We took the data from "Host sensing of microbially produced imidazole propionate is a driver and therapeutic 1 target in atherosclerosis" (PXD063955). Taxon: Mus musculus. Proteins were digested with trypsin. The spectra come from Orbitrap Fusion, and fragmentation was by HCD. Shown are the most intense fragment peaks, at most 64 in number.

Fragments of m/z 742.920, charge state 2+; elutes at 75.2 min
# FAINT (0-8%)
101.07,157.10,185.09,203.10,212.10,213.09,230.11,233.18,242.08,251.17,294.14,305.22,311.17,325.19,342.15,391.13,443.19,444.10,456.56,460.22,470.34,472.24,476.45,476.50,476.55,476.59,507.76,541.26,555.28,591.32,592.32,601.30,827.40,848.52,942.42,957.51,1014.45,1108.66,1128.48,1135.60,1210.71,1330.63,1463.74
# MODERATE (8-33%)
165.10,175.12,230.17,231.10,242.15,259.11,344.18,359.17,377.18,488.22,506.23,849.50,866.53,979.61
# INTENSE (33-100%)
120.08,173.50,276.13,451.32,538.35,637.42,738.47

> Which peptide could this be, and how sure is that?
FQTEIQTVSK[+304.2071] (confidence 0.99)

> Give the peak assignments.
- y1, 451.32
- y2, 538.35
- y3, 637.42
- y4, 738.47
- y5, 866.53
- y6, 979.61
- y7, 1108.66
- b2, 276.13
- b3, 377.18
- b4, 506.23
- y5-H2O, 848.52
- y5-NH3, 849.50
- b2-NH3, 259.11
- b3-H2O, 359.17
- b4-H2O, 488.22
- b5-H2O, 601.30
- int(TE-CO), 203.10
- int(QT-H2O), 212.10
- int(TE-H2O), 213.09
- int(QT), 230.11
- int(TE), 231.10
- int(IQ), 242.15
- int(TEI), 344.18
- int(QTEI), 472.24
- imm. Q, 101.07
- imm. F, 120.08
- tag ion, 305.22